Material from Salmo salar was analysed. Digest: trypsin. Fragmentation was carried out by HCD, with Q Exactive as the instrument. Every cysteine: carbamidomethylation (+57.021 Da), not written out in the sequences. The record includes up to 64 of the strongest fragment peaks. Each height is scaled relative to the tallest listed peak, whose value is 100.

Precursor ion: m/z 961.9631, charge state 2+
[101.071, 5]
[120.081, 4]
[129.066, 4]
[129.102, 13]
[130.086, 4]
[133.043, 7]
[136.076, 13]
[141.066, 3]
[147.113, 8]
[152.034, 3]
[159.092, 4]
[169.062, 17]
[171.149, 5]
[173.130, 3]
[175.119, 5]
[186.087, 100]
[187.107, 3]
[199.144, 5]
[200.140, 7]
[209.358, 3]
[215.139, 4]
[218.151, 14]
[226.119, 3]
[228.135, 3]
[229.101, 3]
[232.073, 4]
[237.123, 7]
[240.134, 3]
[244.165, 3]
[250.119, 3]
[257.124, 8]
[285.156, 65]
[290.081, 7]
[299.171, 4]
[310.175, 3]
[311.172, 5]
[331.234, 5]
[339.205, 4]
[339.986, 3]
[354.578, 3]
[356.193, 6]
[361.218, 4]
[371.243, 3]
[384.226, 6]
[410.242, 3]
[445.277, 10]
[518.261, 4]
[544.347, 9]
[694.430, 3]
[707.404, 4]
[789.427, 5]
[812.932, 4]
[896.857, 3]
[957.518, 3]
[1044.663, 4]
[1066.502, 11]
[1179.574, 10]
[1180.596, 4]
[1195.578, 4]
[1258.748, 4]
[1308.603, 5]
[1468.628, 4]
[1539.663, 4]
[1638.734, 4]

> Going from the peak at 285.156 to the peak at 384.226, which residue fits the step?
Gap: 99.070 | Match: valine (V) | Residue mass: 99.068

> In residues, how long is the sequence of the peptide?
17 residues.

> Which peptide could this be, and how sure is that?
GQVVACEIDDEYVNIAK, very high, 99%

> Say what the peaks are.
147.113 -> y1 +K; 218.151 -> y2 +A; 331.234 -> y3 +I; 445.277 -> y4 +N; 544.347 -> y5 +V; 707.404 -> y6 +Y; 1066.502 -> y9 +DDE; 1179.574 -> y10 +I; 186.087 -> b2 +GQ; 285.156 -> b3 +V; 384.226 -> b4 +V; 129.102 -> y1-H2O; 130.086 -> y1-NH3; 200.140 -> y2-H2O; 169.062 -> b2-NH3; 171.149 -> internal-VV-CO; 199.144 -> internal-VV; 228.135 -> internal-QV; 232.073 -> internal-AC; 290.081 -> internal-CE; 299.171 -> internal-NIA; 101.071 -> immonium Q; 133.043 -> immonium C(cam); 136.076 -> immonium Y

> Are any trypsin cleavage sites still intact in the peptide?
It has none.

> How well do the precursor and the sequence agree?
Theory gives m/z 961.9618; the error is then +1.3 ppm.